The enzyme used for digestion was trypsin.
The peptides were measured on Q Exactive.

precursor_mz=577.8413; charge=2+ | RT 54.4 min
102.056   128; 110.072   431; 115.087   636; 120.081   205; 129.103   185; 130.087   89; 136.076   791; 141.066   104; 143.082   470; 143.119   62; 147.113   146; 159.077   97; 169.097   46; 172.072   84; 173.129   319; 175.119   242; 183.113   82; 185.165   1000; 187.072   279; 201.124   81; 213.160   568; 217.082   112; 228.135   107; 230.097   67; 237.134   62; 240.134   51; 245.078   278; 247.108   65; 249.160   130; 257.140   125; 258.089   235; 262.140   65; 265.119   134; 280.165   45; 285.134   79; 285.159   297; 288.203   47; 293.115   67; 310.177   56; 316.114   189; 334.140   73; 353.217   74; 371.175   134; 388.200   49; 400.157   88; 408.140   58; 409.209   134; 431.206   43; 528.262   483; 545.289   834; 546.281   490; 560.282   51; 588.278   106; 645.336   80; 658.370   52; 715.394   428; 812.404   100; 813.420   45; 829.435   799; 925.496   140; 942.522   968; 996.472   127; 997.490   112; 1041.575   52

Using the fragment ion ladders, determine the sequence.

From precursor m/z 577.8413 and charge 2+, the neutral mass comes to 1153.668 Da.

For the y series, read from the C-terminus and start from water plus a proton (19.018):
y1 175.119: +156.101 = R
y2 288.203: +113.084 = L/I
y4 545.289: +257.086 = a gap consistent with C(+57.02) + P, or E + Q
y5 658.370: +113.081 = L/I
y6 715.394: +57.024 = G
y7 829.435: +114.041 = N
y8 942.522: +113.087 = L/I
Interval from the last y ion to the full peptide (MH+): 212.15 = a gap consistent with L/I + V

Putting the steps together: [212.15]LNGL[257.086]LR. This is not a full sequence. Mass does not tell L from I, so L stands for either.

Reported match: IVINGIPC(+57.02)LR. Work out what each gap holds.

The gap of 212.15 is IV, calculated 212.152.
The gap of 257.086 is PC(+57.02), calculated 257.083.
Calculated mass 1153.664 Da; observed 1153.668 Da.

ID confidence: 99%
Interpreted peaks:
185.17 a2
942.52 y8
545.29 y4
829.44 y7
213.16 b2
528.26 y4-NH3
715.39 y6
175.12 y1
258.09 internal PC(+57.02)
925.50 y8-NH3
371.18 internal IPC(+57.02)
228.14 internal IN
812.40 y7-NH3
172.07 internal NG
230.10 internal PC(+57.02)-CO
658.37 y5
288.20 y2
431.21 y3-NH3